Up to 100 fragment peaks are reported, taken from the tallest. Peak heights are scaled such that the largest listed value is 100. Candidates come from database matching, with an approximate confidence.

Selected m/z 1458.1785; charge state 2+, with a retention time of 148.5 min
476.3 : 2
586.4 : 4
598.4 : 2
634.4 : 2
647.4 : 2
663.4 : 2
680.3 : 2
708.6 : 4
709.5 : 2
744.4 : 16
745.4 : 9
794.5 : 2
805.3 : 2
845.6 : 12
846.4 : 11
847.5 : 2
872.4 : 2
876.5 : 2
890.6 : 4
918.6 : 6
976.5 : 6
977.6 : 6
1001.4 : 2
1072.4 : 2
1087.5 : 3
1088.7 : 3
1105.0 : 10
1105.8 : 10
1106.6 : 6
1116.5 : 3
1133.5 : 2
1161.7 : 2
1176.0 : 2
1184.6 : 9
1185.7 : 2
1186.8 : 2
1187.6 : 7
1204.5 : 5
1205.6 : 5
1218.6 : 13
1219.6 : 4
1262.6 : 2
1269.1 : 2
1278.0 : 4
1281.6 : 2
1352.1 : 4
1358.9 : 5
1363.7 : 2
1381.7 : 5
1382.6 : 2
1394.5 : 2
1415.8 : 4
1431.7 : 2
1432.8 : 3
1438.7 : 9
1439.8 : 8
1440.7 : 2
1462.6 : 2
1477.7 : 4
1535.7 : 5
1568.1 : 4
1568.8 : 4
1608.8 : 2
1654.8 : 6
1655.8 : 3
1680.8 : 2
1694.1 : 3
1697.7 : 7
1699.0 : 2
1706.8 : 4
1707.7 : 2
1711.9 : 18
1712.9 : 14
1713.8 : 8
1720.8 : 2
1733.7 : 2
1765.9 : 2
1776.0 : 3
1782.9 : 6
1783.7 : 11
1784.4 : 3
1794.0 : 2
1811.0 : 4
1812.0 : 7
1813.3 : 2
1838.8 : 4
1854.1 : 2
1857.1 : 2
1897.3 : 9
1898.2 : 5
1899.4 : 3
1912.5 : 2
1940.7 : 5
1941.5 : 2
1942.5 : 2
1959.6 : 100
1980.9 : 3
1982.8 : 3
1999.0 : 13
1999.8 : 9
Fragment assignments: 647.4 (y5), 744.4 (y6), 745.4 (y6 iso1), 805.3 (b6), 845.6 (y7), 890.6 (a7), 918.6 (b7), 976.5 (y8), 1087.5 (y9-18), 1133.5 (b9), 1184.6 (y21^2), 1186.8 (b10-18), 1187.6 (b10-17), 1204.5 (b10), 1205.6 (b10 iso1), 1218.6 (y10), 1219.6 (y10 iso1), 1381.7 (y11), 1382.6 (y11 iso1), 1438.7 (y12), 1439.8 (y12 iso1), 1477.7 (b13), 1654.8 (y14), 1655.8 (y14 iso1), 1680.8 (b15-17), 1697.7 (b15), 1711.9 (y15), 1712.9 (y15 iso1), 1811.0 (b16), 1980.9 (y18-17)
Best candidate: TLFWC(+57.02)PITNAGSEGYLEMTPEEELK, 99%
PTMs: carbamidomethylation on C5; Elemental formula: C130H195N29O43S2; Theoretical neutral mass: 2914.3405 Da; Precursor error: +0.7 ppm; Explained intensity: 35%; Cleavages seen: 14 of 24; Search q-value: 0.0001; Neutral mass: 2914.342 Da

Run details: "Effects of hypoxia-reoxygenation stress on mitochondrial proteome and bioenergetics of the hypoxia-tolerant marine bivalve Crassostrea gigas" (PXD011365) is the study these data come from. Source species: Magallana gigas. Experimental condition: material: gill mitochondria; extract: phosphoprotein-enriched mitochondrial proteins. The digesting enzyme was trypsin. Fragmentation method: CID. Fragment tolerance: 0.5 m/z.